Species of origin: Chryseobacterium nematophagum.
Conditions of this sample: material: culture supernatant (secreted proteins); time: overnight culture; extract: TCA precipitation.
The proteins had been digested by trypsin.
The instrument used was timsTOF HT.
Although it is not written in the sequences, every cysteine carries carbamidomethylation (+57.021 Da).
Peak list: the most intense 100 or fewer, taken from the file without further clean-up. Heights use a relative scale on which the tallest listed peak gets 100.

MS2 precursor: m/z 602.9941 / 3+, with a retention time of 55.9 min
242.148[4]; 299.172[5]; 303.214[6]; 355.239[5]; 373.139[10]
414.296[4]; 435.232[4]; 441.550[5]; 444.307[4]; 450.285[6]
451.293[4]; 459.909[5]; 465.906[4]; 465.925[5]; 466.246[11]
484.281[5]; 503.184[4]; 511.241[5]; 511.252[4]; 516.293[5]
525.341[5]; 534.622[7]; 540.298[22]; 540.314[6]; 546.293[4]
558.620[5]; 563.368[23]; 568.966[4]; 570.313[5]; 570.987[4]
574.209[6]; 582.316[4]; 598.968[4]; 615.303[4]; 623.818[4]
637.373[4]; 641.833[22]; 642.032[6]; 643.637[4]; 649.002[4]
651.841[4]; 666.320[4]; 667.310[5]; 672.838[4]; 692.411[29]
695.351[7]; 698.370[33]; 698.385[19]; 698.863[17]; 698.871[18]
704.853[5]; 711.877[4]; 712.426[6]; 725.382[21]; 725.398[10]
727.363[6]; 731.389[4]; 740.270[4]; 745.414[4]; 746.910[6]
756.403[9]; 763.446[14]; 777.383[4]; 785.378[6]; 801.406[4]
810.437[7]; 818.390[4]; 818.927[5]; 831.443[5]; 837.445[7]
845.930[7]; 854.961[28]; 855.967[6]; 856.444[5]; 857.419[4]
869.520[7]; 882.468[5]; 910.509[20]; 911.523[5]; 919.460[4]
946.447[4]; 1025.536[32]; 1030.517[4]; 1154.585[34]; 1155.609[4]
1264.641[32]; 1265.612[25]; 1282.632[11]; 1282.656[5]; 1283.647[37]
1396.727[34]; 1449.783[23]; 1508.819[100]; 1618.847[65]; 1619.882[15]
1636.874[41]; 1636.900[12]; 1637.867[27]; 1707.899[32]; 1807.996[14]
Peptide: VAQIIQEDFAELFRK
Confidence in the match: almost certain, 99%
Other possibilities: none close
Mods: none; Formula: C83H131N21O24; Mass error: -3.9 ppm; Intensity explained: 53%; Backbone bonds with an ion: 13 of 14; Source protein: Ribosome-binding factor A (rbfA, A0A3M7TGP9); Residues: 9-23; Species: Chryseobacterium nematophagum; Neutral mass: 1805.960 Da; Stretches of unproven order: R14-K15
Ions assigned: 1508.819 is y12, 1618.847 is y13-H2O, 1636.874 is y13, 1154.585 is y9, 698.370 is y11^2, 1707.899 is y14, 1264.641 is y10-H2O, 1025.536 is y8, 692.411 is y5, 1637.867 is y13 M+1, 1265.612 is y10-NH3, 563.368 is y4, 641.833 is y10^2, 910.509 is y7, 698.871 is y11^2 M+1, 763.446 is y6, 1282.632 is y10, 373.139 is int(QED), 810.437 is y13-NH3^2, 303.214 is y2, 450.285 is y3, 525.341 is b5, 299.172 is b3, 484.281 is int(IIQE), 818.927 is y13^2, 546.293 is y13^3